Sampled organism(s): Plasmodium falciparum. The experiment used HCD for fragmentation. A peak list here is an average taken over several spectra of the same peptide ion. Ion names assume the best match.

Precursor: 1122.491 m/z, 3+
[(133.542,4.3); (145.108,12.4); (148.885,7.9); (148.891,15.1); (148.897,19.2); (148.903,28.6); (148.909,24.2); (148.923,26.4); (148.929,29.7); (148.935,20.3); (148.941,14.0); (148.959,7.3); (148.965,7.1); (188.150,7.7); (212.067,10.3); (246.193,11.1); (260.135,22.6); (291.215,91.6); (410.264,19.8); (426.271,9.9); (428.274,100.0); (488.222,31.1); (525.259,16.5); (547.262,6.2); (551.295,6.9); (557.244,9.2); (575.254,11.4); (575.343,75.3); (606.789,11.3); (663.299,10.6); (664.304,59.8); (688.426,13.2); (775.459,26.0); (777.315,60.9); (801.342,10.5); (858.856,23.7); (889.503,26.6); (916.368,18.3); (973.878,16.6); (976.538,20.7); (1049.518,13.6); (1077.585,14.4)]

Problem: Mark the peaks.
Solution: y1 +K[iTRAQ4plex] (291.22) | y2 +H (428.27) | y3 +F (575.34) | y4 +L (688.43) | y5 +S (775.46) | y6 +N (889.50) | y7 +S (976.54) | y8 +T (1077.59) | b1 +[iTRAQ4plex]-D (260.14) | b3 +NN (488.22) | b4 +S (575.25) | b6 +SD (777.32) | b7 +K[iTRAQ4plex] (1049.52) | b7^2+ (525.26) | b8^2+ +Y (606.79) | b9^2+ +D (664.30) | b11^2+ +C[Carbamidomethyl]N (801.34) | b12^2+ +D (858.86) | b13^2+ +D (916.37) | b14^2+ +D (973.88) | y2-18 (410.26) | b4-18 (557.24) | a4 (547.26) | internal-DK[iTRAQ4plex]Y (551.30) | whole tag (145.11)

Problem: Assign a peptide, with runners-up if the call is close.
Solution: [iTRAQ4plex]-DNNSSDK[iTRAQ4plex]YDC[Carbamidomethyl]NDDDNNNTSNSLFHK[iTRAQ4plex]
Chance of being right: 99%

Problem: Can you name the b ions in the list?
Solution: b1, b3, b4, b6, b7, b8, b9, b11, b12, b13 and b14.

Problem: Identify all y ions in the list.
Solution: y1, y2, y3, y4, y5, y6, y7 and y8.